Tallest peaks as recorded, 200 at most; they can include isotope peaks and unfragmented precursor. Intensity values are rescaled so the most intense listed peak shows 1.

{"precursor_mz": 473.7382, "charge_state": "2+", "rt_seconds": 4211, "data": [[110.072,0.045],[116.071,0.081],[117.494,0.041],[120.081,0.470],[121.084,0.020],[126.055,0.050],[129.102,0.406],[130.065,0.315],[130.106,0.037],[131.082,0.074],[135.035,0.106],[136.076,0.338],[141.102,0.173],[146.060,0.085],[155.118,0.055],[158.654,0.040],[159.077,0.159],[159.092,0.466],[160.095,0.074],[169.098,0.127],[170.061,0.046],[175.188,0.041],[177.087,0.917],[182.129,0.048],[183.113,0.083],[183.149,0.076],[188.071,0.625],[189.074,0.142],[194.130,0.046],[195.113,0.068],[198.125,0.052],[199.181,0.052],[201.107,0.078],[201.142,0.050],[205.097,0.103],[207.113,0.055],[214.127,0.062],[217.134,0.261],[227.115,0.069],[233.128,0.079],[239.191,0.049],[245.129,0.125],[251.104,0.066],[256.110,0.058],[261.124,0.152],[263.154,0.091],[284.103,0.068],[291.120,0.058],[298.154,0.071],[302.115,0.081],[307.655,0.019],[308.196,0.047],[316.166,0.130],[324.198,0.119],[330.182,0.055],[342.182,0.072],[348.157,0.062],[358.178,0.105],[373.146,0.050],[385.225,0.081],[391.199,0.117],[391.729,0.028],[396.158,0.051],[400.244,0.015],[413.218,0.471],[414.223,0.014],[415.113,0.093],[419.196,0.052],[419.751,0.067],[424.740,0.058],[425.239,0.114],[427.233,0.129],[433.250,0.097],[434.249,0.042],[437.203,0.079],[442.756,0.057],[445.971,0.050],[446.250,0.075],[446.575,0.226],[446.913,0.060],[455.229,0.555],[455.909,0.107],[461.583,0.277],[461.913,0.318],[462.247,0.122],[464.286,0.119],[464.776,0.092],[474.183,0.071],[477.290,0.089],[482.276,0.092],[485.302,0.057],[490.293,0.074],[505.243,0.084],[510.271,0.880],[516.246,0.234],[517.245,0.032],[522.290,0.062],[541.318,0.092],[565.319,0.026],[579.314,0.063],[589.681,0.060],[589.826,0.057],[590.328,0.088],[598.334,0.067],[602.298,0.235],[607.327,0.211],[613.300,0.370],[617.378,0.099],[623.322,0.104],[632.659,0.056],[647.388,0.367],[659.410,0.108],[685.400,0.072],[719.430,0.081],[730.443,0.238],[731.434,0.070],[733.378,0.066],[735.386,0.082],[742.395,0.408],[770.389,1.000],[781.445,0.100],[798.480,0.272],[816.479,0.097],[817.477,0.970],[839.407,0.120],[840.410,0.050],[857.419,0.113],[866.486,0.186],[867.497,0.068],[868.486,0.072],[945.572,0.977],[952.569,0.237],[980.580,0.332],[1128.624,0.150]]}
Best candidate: FPAPPPYSA (0.95)
Mods: none
Matched intensity: 37%
Bond coverage: 7 of 8
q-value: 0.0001
Species: Homo sapiens
Precursor neutral mass: 945.462 Da
Order not fixed by the main ion series: F1-P2
Annotation: Imm-F (120.081), Imm-F 13C (121.084), Imm-Y (136.076), y2-H2O (159.077), y2 (177.087), a2 (217.134), b2 (245.129), b3-H2O (298.154), b3 (316.166), int. PYS (348.157), int. PPY (358.178), a4 (385.225), b4 (413.218), b4 13C (414.223), y4-H2O (419.196), y4 (437.203), int. PPPY (455.229), a5 (482.276), b5 (510.271), y5-H2O (516.246), y5-H2O 13C (517.245), b6 (607.327), y6-H2O (613.300), int. PAPPPY (623.322), a7 (742.395), b7 (770.389), b8-H2O (839.407), b8-H2O 13C (840.410), b8 (857.419)

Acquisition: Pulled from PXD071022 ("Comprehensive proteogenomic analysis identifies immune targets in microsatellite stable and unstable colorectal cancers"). The sample comes from Homo sapiens. Experimental condition: material: primary tumor tissue (colon); clinical group: colorectal adenocarcinoma; extract: HLA class I peptides (W6/32 immunoprecipitation). Was there a digestion step? No, the peptides were measured without protease treatment. Instrument = Orbitrap Ascend.